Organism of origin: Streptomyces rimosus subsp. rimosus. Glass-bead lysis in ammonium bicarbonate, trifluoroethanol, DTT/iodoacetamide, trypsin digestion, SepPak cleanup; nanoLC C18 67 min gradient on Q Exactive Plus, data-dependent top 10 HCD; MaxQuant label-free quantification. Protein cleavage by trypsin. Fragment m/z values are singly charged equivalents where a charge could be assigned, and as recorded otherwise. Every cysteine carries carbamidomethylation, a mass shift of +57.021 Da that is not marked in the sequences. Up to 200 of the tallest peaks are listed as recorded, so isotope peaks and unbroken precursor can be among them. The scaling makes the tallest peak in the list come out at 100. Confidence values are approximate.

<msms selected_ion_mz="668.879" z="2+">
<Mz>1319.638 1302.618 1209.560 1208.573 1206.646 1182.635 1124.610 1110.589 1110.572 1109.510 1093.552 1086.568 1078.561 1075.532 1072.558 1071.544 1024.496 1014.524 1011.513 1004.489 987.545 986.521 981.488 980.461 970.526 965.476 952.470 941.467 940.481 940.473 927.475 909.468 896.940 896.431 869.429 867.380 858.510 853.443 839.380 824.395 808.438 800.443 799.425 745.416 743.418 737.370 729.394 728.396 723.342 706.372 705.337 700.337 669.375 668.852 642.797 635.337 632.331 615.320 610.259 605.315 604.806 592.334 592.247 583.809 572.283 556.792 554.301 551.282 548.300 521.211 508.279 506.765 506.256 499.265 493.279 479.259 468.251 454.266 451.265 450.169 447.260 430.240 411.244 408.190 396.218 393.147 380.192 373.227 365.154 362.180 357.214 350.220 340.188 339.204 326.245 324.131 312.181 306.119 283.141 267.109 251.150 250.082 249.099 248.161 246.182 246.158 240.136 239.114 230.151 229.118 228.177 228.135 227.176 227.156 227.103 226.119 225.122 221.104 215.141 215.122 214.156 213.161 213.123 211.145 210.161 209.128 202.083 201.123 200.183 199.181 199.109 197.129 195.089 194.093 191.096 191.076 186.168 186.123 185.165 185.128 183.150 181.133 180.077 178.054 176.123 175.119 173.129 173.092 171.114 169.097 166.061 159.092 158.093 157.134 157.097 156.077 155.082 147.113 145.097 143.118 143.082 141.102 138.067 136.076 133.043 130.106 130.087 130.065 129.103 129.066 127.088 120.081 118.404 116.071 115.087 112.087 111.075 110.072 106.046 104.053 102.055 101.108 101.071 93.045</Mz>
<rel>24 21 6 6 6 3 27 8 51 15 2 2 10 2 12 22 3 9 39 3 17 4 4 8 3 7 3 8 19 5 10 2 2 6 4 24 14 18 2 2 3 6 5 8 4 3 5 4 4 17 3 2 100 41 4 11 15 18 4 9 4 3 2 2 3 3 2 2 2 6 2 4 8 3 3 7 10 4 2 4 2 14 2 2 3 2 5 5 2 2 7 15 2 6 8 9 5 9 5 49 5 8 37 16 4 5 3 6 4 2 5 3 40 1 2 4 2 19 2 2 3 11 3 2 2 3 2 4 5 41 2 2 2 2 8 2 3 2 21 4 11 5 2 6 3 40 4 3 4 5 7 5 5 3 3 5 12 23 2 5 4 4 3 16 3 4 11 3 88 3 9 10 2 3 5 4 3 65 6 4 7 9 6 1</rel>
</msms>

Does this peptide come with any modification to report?
Nope.

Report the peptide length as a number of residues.
It contains 12 residues.

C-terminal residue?
R, arginine.

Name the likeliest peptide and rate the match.
#1 IIVASFASHVHR	0.99

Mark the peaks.
110.072 = immonium H; 111.075 = immonium H 13C; 112.087 = immonium R-NH3; 120.081 = immonium F; 158.093 = y1-NH3; 175.119 = y1; 176.123 = y1 13C; 199.181 = a2; 200.183 = a2 13C; 227.176 = b2; 228.177 = b2 13C; 312.181 = y2; 326.245 = b3; 411.244 = y3; 506.256 = y9(2+); 548.300 = y4; 635.337 = y5; 706.372 = y6; 853.443 = y7; 940.473 = y8; 1011.513 = y9; 1093.552 = y10-NH3; 1110.572 = y10; 1206.646 = y11-NH3

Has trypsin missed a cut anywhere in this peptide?
None.

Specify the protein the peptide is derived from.
Ribonuclease J (rnj, A0ABY3YXA4), residues 236 to 247.

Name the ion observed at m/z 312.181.
That's y2 at m/z 312.181, in other words the last 2 residues (HR), charge 1+.